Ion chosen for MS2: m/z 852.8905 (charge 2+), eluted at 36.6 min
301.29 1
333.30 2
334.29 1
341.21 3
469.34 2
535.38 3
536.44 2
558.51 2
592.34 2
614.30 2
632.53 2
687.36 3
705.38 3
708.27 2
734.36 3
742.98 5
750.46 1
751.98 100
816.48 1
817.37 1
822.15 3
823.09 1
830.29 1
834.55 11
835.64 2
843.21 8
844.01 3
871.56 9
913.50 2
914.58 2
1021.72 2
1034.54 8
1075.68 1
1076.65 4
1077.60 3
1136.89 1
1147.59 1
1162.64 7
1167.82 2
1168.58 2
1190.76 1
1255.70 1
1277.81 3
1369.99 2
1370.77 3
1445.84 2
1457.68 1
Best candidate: SDPQDKYPSEFYTK
Probability: 0.99
Alternatives: none
Calculated monoisotopic mass: 1703.7679 Da; Share of listed intensity explained: 64%; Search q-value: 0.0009; From protein: U3 small nucleolar RNA-associated protein 21 (UTP21, Q06078); Position in protein: 143-156; Species: Saccharomyces cerevisiae; Measured neutral mass: 1703.766 Da; Order not shown by the fragments: S1-D2, P3-D5, P8-S9, F11-K14
Fragment matches: {"y4+": 558.51, "y5+": 687.36, "y12-H2O++": 742.98, "y12++": 751.98, "b7+": 834.55, "b7+ isotope": 835.64, "y7+": 871.56, "y8+": 1034.54, "b10+": 1147.59, "y9+": 1162.64}

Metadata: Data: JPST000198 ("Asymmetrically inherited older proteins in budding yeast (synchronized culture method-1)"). The sample is from Saccharomyces cerevisiae. Alpha-factor G1 arrest, one synchronized cycle with stable isotope amino acid pulse labelling of new proteins, separation of mother and daughter cells, protein fractionation into up to 24 fractions, LC-MS/MS on LTQ Orbitrap. Sample conditions: material: daughter cells; treatment: alpha-factor synchronization; time: one cell cycle after G1 release; fraction: fraction 4. The proteins were cleaved with trypsin. Mass spectrometer used: LTQ Orbitrap. Expect fragment mass errors of up to 0.5 m/z.